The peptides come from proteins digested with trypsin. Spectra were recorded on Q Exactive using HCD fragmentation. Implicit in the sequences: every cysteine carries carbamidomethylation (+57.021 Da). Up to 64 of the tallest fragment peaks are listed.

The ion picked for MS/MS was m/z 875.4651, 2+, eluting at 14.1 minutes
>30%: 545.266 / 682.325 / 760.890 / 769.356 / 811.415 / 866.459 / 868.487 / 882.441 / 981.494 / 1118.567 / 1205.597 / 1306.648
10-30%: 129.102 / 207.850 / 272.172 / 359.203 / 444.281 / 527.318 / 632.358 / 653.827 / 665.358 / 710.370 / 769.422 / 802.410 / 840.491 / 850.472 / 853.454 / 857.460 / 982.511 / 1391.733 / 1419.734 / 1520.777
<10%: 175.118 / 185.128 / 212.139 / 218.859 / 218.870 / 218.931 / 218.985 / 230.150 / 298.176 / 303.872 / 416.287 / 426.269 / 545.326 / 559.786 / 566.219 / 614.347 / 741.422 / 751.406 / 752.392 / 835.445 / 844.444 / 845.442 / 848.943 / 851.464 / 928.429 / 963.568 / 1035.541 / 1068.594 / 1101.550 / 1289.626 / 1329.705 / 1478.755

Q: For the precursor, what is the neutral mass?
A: Computed: 1748.916 Da. Method: (m/z − 1.00728) × 2.

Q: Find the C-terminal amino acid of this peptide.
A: Arginine, symbol R.

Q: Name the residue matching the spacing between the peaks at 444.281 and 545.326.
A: Taking the difference yields 101.045, in agreement with threonine (T), residue mass 101.048.

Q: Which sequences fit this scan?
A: KTTLTSHVLSHGESPR
Match probability: 99%

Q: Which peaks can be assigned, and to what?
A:
175.118	y(1)
272.172	y(2)
359.203	y(3)
545.266	y(5)
682.325	y(6)
769.356	y(7)
882.441	y(8)
1118.567	y(10)
559.786	y(10)^2
1205.597	y(11)
1306.648	y(12)
653.827	y(12)^2
1419.734	y(13)
710.370	y(13)^2
1520.777	y(14)
760.890	y(14)^2
811.415	y(15)^2
230.150	b(2)
444.281	b(4)
545.326	b(5)
632.358	b(6)
769.422	b(7)
868.487	b(8)
1068.594	b(10)
1391.733	b(13)
1478.755	b(14)
1101.550	y(10)-17
1289.626	y(12)-17
802.410	y(15)-18^2
212.139	b(2)-18
426.269	b(4)-18
527.318	b(5)-18
614.347	b(6)-18
751.406	b(7)-18
752.392	b(7)-17
850.472	b(8)-18
851.464	b(8)-17
963.568	b(9)-18
416.287	a(4)
741.422	a(7)
840.491	a(8)
866.459	prec-18^2

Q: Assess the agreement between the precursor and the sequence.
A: Against the calculated m/z of 875.4657, the error is -0.7 ppm.

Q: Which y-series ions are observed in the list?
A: y1, y2, y3, y5, y6, y7, y8, y10, y11, y12, y13, y14 and y15.